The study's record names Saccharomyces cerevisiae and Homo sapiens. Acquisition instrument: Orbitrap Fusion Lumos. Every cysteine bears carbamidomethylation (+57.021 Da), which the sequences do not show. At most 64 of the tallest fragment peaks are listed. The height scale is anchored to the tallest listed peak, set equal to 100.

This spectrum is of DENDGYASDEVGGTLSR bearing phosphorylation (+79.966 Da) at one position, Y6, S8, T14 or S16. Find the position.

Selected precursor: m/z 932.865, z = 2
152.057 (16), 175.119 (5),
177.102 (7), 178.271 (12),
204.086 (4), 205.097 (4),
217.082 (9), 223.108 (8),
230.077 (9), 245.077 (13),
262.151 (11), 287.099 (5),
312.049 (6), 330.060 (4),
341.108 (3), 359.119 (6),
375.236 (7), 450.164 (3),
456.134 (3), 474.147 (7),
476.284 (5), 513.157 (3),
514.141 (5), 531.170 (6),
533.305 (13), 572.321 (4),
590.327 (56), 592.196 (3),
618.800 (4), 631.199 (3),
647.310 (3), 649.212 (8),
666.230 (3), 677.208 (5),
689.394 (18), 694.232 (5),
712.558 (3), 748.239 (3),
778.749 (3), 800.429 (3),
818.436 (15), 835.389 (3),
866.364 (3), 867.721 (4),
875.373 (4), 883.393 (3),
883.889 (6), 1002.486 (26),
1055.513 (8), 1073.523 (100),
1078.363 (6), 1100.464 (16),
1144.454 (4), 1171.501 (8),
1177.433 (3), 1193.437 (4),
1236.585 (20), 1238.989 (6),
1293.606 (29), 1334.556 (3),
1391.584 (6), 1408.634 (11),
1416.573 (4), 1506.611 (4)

The site turns out to be S8: DENDGYAS[+79.9663]DEVGGTLSR. On the basis of b6 at 694.232, y10 at 1100.464 and y11 at 1171.501, the site that fits is S8, not Y6. y6 at 590.327, y7 at 689.394 and y8 at 818.436 can be matched with the modification on S8, but not with it on T14. The signal assigned to y6 at 590.327, y7 at 689.394 and y8 at 818.436 is compatible with S8 and not with S16.

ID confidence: very high
Marked peaks: y1 at 175.119, y2 at 262.151, y3 at 375.236, y4 at 476.284, y5 at 533.305, y6 at 590.327, y7 at 689.394, y8 at 818.436, y10 at 1100.464, y11 at 1171.501, y12 at 1334.556, y13 at 1391.584, y14 at 1506.611, b2 at 245.077, b3 at 359.119, b4 at 474.147, b5 at 531.170, b6 at 694.232, y6-H2O at 572.321, y8-H2O at 800.429, y10-H3PO4 at 1002.486, y11-H3PO4 at 1073.523, y12-H3PO4 at 1236.585, y12-H3PO4++ at 618.800, y13-H3PO4 at 1293.606, y13-H3PO4++ at 647.310, y14-H3PO4 at 1408.634, b3-H2O at 341.108, b4-H2O at 456.134, b5-H2O at 513.157, b5-NH3 at 514.141, b6-NH3 at 677.208, b7-NH3 at 748.239, b10-H3PO4 at 1078.363, b11-H3PO4 at 1177.433, a2 at 217.082, a6 at 666.230, internal ND at 230.077, internal NDG at 287.099, internal NDGY at 450.164